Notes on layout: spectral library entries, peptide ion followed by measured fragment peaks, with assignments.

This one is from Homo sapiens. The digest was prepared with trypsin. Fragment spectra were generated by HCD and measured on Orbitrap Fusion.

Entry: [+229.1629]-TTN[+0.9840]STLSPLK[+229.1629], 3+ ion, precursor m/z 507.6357
110.071, 10
120.081, 4
136.076, 6
157.097, 7 internal SP-CO
173.460, 9
175.119, 4
183.149, 13 internal PL-CO
185.092, 5 internal SP
197.128, 4
201.124, 5 internal LS
211.145, 3 internal PL
229.118, 3
230.170, 24 cleaved tag
248.181, 11
293.710, 45 y3++
298.176, 5 internal LSP
331.218, 5 b1
337.226, 6 y4++
345.186, 3
350.179, 9
359.181, 4
376.275, 86 y1
432.265, 4 b2
433.297, 52
457.263, 10
466.267, 4
468.245, 4
473.327, 4
489.360, 61 y2
494.298, 25
501.633, 4 precursor-H2O+++
504.334, 25
536.307, 5
544.329, 6
545.309, 4
547.293, 30 b3
561.357, 6
567.833, 3
575.372, 11
584.815, 4
586.413, 100 y3
616.311, 9 b4-H2O
616.352, 11
633.848, 6
634.323, 23 b4
654.344, 6
673.445, 42 y4
676.377, 3
676.420, 6
677.386, 4
691.343, 12
699.393, 12
707.378, 18 a5
717.354, 49
725.382, 4
735.373, 96 b5
820.463, 8 a6
828.451, 3
830.460, 7
848.457, 25 b6
907.494, 5 a7
913.522, 3
917.479, 10 b7-H2O
935.489, 16 b7
Certainty: 99%